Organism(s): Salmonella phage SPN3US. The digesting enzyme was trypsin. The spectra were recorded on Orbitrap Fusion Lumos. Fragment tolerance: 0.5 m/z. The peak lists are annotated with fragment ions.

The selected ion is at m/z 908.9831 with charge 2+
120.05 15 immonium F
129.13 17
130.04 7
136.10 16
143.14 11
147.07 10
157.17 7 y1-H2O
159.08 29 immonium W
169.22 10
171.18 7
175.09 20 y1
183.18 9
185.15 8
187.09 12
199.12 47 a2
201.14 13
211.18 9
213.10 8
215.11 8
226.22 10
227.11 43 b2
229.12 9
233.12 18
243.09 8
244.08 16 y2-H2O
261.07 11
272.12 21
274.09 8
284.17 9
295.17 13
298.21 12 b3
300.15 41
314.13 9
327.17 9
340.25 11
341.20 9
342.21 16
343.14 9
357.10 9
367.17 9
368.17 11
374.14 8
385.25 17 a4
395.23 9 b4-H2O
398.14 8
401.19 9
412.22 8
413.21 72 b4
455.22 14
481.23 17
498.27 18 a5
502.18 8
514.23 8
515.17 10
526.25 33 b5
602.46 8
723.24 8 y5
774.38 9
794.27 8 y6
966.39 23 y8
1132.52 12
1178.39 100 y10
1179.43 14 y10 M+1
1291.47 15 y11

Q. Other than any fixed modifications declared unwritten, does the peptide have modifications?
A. No, nothing to report.

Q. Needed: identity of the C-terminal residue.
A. Arginine (R).

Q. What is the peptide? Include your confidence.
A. LIADILPDTAAFQWSR
Probability: 99%

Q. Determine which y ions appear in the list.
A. y1, y5, y6, y8, y10 and y11.